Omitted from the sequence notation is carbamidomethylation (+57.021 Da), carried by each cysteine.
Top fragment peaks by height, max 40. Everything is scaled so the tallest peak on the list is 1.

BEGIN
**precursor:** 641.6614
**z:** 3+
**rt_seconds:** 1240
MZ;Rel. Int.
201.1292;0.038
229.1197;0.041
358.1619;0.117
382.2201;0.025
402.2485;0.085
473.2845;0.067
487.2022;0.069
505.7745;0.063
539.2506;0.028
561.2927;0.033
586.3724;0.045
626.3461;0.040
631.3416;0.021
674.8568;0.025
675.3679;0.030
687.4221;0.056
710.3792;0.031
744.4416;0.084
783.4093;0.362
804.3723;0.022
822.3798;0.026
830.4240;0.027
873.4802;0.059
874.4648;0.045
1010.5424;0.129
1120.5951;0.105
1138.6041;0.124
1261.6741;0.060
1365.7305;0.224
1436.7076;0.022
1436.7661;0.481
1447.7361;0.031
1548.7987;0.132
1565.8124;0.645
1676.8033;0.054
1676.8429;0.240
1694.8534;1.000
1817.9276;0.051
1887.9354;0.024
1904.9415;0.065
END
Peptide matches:
1. DLEEANIQHEGTLANLR	very strong, 99%
Modified residues: none
Chemical formula: C80H131N25O30
Error: +6.8 ppm
Share of listed intensity explained: 85%
Cleavages seen: 13 of 16
Measured neutral mass: 1921.962 Da
Order taken from the database: D1-L2, N15-R17
Explained peaks: b2 229.1197 | b3 358.1619 | y3 402.2485 | y4 473.2845 | b4 487.2022 | y9^2 505.7745 | y10-NH3^2 561.2927 | y5 586.3724 | y11^2 626.3461 | y12-NH3^2 674.8568 | y6 687.4221 | y13-NH3^2 710.3792 | y7 744.4416 | y14^2 783.4093 | y8 873.4802 | y9 1010.5424 | y10-H2O 1120.5951 | y10 1138.6041 | y12 1365.7305 | y13 1436.7661 | y14 1565.8124 | y15-H2O 1676.8429 | y15 1694.8534

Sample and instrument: The protein sample was treated with trypsin for digestion. Mass spectrometer: timsTOF Pro.